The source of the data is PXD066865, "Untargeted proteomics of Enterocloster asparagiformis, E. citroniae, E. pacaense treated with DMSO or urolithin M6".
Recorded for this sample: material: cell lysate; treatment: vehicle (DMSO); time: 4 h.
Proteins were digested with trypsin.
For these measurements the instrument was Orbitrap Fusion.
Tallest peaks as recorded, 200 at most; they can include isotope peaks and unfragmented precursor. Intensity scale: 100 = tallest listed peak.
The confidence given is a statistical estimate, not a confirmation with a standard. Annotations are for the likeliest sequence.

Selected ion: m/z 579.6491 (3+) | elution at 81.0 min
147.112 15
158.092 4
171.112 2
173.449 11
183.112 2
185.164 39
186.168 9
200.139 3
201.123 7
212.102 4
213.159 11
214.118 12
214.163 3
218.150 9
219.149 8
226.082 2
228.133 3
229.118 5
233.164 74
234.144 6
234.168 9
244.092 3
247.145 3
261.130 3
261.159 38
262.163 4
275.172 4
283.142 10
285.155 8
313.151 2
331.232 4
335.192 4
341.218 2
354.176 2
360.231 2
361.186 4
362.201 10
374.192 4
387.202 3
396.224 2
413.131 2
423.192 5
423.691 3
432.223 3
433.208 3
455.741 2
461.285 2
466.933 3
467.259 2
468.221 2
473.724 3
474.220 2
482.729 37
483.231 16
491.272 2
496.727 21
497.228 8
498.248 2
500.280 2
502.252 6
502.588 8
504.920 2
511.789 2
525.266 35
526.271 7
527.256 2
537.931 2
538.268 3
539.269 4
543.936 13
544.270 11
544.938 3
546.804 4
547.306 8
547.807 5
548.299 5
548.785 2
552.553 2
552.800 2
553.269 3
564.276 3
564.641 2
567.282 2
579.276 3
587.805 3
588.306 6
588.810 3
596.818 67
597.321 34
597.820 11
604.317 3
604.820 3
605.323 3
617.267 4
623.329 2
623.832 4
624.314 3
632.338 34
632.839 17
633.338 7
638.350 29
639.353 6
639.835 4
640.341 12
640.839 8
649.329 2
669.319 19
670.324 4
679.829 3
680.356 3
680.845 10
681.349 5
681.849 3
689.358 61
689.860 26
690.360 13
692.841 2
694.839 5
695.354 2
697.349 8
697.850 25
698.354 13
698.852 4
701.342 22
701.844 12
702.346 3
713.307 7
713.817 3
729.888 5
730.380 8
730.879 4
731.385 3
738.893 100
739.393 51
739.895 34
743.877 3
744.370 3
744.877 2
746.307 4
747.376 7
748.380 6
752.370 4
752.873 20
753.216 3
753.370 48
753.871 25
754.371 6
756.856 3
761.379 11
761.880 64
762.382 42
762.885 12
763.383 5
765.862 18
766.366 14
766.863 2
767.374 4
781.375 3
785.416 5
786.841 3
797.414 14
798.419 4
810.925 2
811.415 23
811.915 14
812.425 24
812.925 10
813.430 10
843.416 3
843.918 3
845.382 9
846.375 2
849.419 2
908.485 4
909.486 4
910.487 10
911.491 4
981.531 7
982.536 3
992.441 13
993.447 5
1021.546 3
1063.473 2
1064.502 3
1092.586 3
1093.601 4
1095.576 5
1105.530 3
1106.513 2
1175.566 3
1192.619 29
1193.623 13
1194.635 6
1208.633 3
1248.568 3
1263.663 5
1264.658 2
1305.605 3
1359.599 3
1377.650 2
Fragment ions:
y1 147.112
internal PN 212.102
internal VN 214.118
internal FV-28 219.149
a2 233.164
y2 234.144
a2 13C 234.168
internal FV 247.145
b2 261.159
b2 13C 262.163
internal NAP 283.142
internal VNA 285.155
y3 335.192
internal APNA 354.176
b3 360.231
internal FVN 361.186
internal PNAL 396.224
internal FVNA 432.223
y9^2+ 491.272
y11-17^2+ 588.306
y11-17^2+ 13C 588.810
y11^2+ 596.818
y11^2+ 13C 597.321
y11^2+ 13C2 597.820
y12-18^2+ 623.329
y12^2+ 632.338
y12^2+ 13C 632.839
y12^2+ 13C2 633.338
y6 669.319
y6 13C 670.324
y13-18^2+ 680.356
y13-17^2+ 680.845
y13-17^2+ 13C 681.349
y13-17^2+ 13C2 681.849
y13^2+ 689.358
y13^2+ 13C 689.860
y13^2+ 13C2 690.360
y14-18^2+ 729.888
y14-17^2+ 730.380
y14-17^2+ 13C 730.879
y14-17^2+ 13C2 731.385
y14^2+ 738.893
y14^2+ 13C 739.393
y14^2+ 13C2 739.895
y7 797.414
y7 13C 798.419
y15^2+ 812.425
y15^2+ 13C 812.925
y15^2+ 13C2 813.430
y9 981.531
y9 13C 982.536
y10 1095.576
y11 1192.619
y11 13C 1193.623
y11 13C2 1194.635
y12 1263.663
y12 13C 1264.658
Possible identities:
  LFVNAPNALKGNYTSK (prob. 0.99)
PTMs: none; Calculated mass: 1735.9257 Da; Precursor error: -0.1 ppm; Share of listed intensity explained: 46%; Species: [Clostridium] asparagiforme; Neutral mass: 1735.925 Da; Order not shown by the fragments: A8-L9, G11-Y13